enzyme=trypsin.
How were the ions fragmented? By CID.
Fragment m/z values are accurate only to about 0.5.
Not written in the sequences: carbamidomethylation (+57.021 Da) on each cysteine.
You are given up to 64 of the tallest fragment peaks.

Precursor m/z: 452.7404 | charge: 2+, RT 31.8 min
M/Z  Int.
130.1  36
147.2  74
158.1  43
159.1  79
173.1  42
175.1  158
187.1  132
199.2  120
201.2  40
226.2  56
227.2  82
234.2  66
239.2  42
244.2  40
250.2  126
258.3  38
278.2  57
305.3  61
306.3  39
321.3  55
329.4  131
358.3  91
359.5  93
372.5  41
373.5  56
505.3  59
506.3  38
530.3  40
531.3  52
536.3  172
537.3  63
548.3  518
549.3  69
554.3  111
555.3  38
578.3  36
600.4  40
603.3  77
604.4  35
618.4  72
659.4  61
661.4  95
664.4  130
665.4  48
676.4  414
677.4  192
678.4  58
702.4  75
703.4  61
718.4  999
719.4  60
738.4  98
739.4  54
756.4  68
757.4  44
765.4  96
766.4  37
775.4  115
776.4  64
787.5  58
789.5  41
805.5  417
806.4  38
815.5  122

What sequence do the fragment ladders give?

A precursor at m/z 452.7404 with charge 2+ means a neutral mass of 903.466 Da.

y-ion series, C-terminus onward, starting at 19.018 (water plus a proton):
y1 147.2: +128.2 = K/Q
y2 234.2: +87.0 = S
y3 305.3: +71.1 = A
y5 548.3: +243.0 = possibly D + K/Q, or E + N, or G + W, or R + S (order not shown)
y6 661.4: +113.1 = L/I
y7 718.4: +57.0 = G
y8 805.5: +87.1 = S
From: last y ion; to: whole peptide (MH+); difference: 99.0 = V

b ions in order from the N-terminus, measured from a proton (1.007):
b ion 187.1: +186.1 = possibly W, or A + D, or E + G, or S + V (order not shown)
b ion 244.2: +57.1 = G
b ion 600.4: +356.2 = a gap that this step does not resolve
Last b ion to whole peptide (MH+, less water): 286.1 = a gap that this step does not resolve

These singly charged ions give only part of the sequence: VSGL[gap 243.0]AS(K/Q). L stands for leucine or isoleucine, which have the same mass.

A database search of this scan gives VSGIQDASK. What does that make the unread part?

The gap of 243.0 is QD, calculated 243.086.
Peptide mass: 903.466 Da (calculated).

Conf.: 99%
Marked peaks: [(130.1, "y1-NH3"), (147.2, "y1"), (159.1, "a2"), (187.1, "b2"), (226.2, "b3-H2O"), (234.2, "y2"), (244.2, "b3"), (305.3, "y3"), (530.3, "y5-H2O"), (531.3, "y5-NH3"), (548.3, "y5"), (549.3, "y5 M+1"), (600.4, "b6"), (661.4, "y6"), (718.4, "y7"), (719.4, "y7 M+1"), (787.5, "y8-H2O"), (805.5, "y8"), (806.4, "y8 M+1")]